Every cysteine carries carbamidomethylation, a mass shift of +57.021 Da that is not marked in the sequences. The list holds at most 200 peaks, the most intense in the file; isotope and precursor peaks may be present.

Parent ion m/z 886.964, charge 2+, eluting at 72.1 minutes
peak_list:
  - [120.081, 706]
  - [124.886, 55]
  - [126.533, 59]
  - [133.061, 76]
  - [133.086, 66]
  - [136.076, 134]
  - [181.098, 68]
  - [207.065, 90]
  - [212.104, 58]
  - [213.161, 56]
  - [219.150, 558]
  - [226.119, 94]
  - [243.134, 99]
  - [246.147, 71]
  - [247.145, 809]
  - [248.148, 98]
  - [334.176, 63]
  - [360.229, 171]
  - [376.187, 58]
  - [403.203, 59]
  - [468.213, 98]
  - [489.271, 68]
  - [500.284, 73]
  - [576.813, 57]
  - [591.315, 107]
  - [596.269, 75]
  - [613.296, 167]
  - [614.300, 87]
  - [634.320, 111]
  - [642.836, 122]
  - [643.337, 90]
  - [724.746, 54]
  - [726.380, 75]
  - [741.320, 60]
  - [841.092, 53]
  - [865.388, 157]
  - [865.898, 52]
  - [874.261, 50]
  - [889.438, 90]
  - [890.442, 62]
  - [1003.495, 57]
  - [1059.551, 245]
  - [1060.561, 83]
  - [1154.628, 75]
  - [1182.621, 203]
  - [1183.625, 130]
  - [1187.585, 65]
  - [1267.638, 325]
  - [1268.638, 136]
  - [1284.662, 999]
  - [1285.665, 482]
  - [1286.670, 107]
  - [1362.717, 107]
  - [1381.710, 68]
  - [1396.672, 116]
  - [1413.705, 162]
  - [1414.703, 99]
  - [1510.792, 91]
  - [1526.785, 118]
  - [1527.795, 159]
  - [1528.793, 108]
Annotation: 360.23 -> y3 +KGR, 642.84 -> y11^2+, 1526.79 -> y13 +EI, 247.15 -> b2 +FV, 376.19 -> b3 +E, 489.27 -> b4 +I, 1284.66 -> b11, 1413.71 -> b12 +E, 1267.64 -> y11-NH3, 634.32 -> y11-NH3^2+, 219.15 -> a2, 243.13 -> int EI, 120.08 -> imm F, 136.08 -> imm Y, 248.15 -> b2 13C, 643.34 -> y11^2+ 13C, 1268.64 -> y11-NH3 13C, 1285.67 -> b11 13C, 1286.67 -> b11 13C2, 1414.70 -> b12 13C, 1527.80 -> y13 13C, 1528.79 -> y13 13C2
Peptide: FVEITPSLYSFEKGR (prob. 90%)
Modifications: none
Elemental formula: C83H125N19O24
Calculated monoisotopic mass: 1771.9145 Da
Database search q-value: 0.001
Neutral mass: 1771.913 Da

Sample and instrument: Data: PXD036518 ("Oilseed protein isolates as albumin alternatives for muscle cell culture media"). Sample conditions: organism: Brassica napus; material: rapeseed protein isolate; extract: alkaline extraction, acid precipitation, soluble at pH 7.2, ultrafiltration 3 kDa. Proteolytic enzyme: trypsin. MS2 spectra: HCD, acquired on Orbitrap Exploris 480.